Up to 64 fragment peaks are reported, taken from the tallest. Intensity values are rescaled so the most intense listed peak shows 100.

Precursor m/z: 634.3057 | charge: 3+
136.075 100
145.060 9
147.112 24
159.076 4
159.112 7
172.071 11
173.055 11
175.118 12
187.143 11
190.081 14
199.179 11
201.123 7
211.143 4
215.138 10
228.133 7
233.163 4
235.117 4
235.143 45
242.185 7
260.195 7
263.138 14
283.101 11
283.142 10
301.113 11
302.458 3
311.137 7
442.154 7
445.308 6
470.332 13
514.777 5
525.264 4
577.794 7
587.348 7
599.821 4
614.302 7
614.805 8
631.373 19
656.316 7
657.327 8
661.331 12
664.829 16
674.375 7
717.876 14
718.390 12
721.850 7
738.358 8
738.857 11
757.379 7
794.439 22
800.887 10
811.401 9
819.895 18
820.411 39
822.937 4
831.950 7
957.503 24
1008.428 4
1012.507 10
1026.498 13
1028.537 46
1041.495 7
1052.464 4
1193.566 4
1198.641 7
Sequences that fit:
1. DGQSAEDGIAYYGEGLKK 98%
Modified residues: none | Elemental formula: C82H125N21O31 | Calculated mass: 1899.8850 Da | Precursor mass error: +5.4 ppm | Matched intensity: 43% | Backbone bonds with an ion: 11 of 17 | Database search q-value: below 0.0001 | Precursor neutral mass: 1899.895 Da | Residues whose order the peaks leave open: D1-G2, E6-D7, G8-I9, G13-E14, G15-K17
Annotation:
* 147.112 = y_1 +K
* 445.308 = y_4 +GLK
* 631.373 = y_6 +GE
* 794.439 = y_7 +Y
* 957.503 = y_8 +Y
* 1028.537 = y_9 +A
* 514.777 = y_9²⁺
* 1198.641 = y_11 +GI
* 599.821 = y_11²⁺
* 721.850 = y_13²⁺ +ED
* 757.379 = y_14²⁺ +A
* 800.887 = y_15²⁺ +S
* 173.055 = b_2 +DG
* 301.113 = b_3 +Q
* 283.101 = b_3-H2O
* 442.154 = b_5-NH3
* 145.060 = a_2
* 159.076 = internal-SA
* 242.185 = internal-LK
* 136.075 = immonium Y

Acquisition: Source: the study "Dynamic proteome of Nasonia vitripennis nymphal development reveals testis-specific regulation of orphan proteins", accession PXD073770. Organism(s): Nasonia vitripennis. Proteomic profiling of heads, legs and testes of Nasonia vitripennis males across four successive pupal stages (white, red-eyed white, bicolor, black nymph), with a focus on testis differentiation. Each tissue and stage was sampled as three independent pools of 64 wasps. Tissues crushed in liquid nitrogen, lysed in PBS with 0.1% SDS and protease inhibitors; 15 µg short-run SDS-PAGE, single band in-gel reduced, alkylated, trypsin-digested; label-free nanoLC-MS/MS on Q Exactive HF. Digestion: trypsin. Source instrument: Q Exactive HF.